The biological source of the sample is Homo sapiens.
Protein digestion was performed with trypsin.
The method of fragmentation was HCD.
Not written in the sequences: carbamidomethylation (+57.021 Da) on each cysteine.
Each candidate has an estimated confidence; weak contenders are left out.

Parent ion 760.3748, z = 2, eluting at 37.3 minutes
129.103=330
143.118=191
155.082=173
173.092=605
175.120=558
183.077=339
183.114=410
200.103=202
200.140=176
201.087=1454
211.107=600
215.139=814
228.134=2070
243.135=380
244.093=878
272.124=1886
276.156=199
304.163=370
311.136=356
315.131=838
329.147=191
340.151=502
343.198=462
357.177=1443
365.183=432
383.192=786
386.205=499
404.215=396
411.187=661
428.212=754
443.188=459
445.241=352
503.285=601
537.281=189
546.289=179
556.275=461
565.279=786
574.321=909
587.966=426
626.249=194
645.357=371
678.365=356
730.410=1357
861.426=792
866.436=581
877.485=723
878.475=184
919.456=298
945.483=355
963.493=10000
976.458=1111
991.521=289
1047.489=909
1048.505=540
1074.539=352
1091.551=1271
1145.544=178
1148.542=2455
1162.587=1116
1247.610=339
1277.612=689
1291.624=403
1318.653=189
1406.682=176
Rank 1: LNEAQPSTIATSMR selected as M+1
Conf.: 0.90
Modified residues: none; Explained intensity: 60%; Organism: Homo sapiens
Ion assignments:
175.120 y1
565.279 y5
678.365 y6
866.436 y8
963.493 y9
1091.551 y10
546.289 y10^2
1162.587 y11
1291.624 y12
228.134 b2
357.177 b3
428.212 b4
556.275 b5
945.483 y9-18
1074.539 y10-17
537.281 y10-18^2
1145.544 y11-17
211.107 b2-17
340.151 b3-17
411.187 b4-17
200.140 a2
155.082 internal AT-18
173.092 internal AT
183.077 internal EA-18
200.103 internal AQ
201.087 internal EA
215.139 internal TI
244.093 internal NE
311.136 internal EAQ-18
315.131 internal NEA
329.147 internal EAQ
443.188 internal NEAQ